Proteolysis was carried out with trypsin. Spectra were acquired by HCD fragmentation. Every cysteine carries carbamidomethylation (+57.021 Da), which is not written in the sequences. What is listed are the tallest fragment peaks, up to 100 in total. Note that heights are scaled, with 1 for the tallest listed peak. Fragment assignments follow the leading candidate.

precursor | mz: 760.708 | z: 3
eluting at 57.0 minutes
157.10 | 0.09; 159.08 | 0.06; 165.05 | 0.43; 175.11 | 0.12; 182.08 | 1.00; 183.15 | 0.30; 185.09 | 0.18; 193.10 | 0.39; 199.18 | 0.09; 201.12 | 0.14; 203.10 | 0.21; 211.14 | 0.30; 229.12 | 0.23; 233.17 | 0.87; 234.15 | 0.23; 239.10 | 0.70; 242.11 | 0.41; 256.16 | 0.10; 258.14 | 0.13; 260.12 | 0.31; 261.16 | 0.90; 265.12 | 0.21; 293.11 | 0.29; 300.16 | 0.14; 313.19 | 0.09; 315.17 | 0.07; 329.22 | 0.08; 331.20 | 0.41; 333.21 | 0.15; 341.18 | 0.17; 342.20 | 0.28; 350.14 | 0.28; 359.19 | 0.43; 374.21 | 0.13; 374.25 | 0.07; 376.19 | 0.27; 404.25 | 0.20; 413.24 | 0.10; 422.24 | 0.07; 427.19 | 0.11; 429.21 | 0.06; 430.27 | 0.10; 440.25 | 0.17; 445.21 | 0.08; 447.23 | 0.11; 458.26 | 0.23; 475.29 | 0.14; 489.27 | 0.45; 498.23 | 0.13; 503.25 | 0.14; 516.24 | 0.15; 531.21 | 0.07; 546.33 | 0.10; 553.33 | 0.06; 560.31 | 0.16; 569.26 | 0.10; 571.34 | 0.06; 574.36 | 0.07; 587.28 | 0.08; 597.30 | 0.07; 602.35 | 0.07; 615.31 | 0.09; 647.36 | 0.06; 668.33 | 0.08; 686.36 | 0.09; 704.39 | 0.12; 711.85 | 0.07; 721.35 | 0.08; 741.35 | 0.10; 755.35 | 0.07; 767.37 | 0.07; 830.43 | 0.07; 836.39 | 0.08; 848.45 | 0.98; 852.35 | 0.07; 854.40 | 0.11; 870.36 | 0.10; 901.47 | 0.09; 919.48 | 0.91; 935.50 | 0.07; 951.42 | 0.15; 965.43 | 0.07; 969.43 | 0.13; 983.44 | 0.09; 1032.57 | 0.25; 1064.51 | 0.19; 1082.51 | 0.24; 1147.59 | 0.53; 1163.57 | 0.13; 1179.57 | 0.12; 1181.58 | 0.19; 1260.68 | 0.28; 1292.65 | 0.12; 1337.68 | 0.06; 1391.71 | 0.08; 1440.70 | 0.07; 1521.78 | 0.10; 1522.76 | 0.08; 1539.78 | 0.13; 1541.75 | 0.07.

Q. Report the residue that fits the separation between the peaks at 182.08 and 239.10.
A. Observed 57.02, residue mass 57.02, matched to glycine (G).

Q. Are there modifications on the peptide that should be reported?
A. Negative.

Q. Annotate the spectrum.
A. y1 +Y at 182.08; y2 +G at 239.10; y4 +YE at 531.21; y6 +PI at 741.35; y10 at 1179.57; y12²⁺ +GV at 668.33; b2 +TT at 203.10; b3 +G at 260.12; b4 +V at 359.19; b5 +V at 458.26; b6 +L at 571.34; b9 +DSG at 830.43; b15 at 1440.70; b16 +V at 1539.78; y3-H2O at 350.14; b2-H2O at 185.09; b3-H2O at 242.11; b4-H2O at 341.18; b5-H2O at 440.25; b6-H2O at 553.33; b15-H2O²⁺ at 711.85; a2 at 175.11; a4 at 331.20; a5 at 430.27; internal-GVV at 256.16; internal-TGV at 258.14; internal-PIY at 374.21; internal-PIYE at 503.25

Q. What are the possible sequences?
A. TTGVVLDSGDGVTHTVPIYEGY
Assignment confidence: 0.99

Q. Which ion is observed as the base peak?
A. That peak, m/z 182.08, is y1: the last residue (Y), charge 1+.

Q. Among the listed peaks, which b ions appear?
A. b2, b3, b4, b5, b6, b9, b15 and b16.